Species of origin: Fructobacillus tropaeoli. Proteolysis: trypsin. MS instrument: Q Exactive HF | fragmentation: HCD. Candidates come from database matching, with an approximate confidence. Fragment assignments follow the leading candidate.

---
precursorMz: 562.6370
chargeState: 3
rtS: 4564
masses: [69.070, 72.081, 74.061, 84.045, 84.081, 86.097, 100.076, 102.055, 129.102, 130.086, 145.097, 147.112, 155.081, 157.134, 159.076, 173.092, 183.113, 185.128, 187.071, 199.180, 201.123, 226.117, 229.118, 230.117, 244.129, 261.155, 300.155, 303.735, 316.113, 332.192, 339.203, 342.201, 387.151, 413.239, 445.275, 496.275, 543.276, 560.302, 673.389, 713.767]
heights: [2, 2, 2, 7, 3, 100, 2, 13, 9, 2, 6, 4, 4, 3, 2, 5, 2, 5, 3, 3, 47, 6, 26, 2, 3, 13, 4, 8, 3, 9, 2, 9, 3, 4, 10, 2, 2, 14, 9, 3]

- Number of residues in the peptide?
  16 residues.

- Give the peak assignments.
  147.112 y1+ +K | 74.061 y1++ | 261.155 y2+ +N | 332.192 y3+ +A | 445.275 y4+ +L | 560.302 y5+ +D | 673.389 y6+ +L | 229.118 b2+ +DL | 342.201 b3+ +I | 413.239 b4+ +A | 129.102 y1-H2O+ | 130.086 y1-NH3+ | 244.129 y2-NH3+ | 543.276 y5-NH3+ | 496.275 b5-H2O+ | 201.123 a2+ | 145.097 int. AT-CO | 155.081 int. AT-H2O | 157.134 int. IA-CO | 159.076 int. GE-CO | 173.092 int. AT | 185.128 int. IA | 187.071 int. GE | 300.155 int. DLA | 316.113 int. GEE | 387.151 int. AGEE | 84.045 imm(E-H2O) | 84.081 imm(K-NH3) | 86.097 imm(L/I) | 102.055 imm(E)

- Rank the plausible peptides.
  DLIATAGEELLDLANK (firm)

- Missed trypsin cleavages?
  Missed sites: 0.

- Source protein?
  Homoserine dehydrogenase (R53137_KAKDMLNK_00611, A0ABM9MSN3), residues 105 to 120; number of other genes with the same peptide: 1.

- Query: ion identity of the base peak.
  The identity of the m/z 86.097 peak is imm(L/I): the immonium ion of leucine or isoleucine.

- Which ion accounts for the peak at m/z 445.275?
  m/z 445.275 is assigned as y4+, that is, the last 4 residues (LANK), charge 1+.